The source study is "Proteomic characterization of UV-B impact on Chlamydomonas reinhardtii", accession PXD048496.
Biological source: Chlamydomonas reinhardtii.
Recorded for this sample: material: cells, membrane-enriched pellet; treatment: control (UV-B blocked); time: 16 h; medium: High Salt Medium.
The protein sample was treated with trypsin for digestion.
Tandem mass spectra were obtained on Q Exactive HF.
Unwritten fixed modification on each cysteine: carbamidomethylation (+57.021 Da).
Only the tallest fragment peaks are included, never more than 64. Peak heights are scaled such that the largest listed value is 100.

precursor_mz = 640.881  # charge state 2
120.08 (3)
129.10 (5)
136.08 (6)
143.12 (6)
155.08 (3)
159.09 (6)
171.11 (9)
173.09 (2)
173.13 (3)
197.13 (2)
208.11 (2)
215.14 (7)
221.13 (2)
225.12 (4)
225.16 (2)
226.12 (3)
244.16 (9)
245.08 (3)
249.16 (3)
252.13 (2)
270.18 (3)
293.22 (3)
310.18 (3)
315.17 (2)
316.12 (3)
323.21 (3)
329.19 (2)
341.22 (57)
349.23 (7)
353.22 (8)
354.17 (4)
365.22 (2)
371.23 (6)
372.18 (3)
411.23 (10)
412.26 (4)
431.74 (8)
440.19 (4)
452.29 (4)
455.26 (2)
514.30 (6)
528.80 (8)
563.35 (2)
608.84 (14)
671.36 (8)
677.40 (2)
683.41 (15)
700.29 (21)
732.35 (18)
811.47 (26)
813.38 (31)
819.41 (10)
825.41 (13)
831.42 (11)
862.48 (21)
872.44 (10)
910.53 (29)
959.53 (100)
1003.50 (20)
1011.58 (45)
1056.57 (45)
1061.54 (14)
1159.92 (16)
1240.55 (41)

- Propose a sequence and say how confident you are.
  AVVTVQSLAAPPK, probability 0.99

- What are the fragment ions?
  341.22 is y3; 1011.58 is y10; 910.53 is y9; 811.47 is y8; 683.41 is y7; 244.16 is y2; 171.11 is b2; 353.22 is b4-H2O; 143.12 is a2; 371.23 is b4; 129.10 is y1-H2O; 412.26 is y4; 452.29 is b5-H2O; 270.18 is b3; 323.21 is y3-H2O; 315.17 is internal VQS

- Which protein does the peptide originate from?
  Uncharacterized protein (CHLRE_01g012350v5, A0A2K3E5I9), residues 1298 to 1310.

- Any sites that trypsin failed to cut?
  Zero.

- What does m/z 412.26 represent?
  That's y4 at m/z 412.26, in other words the last 4 residues (APPK), charge 1+.

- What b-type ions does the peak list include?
  b2, b3 and b4.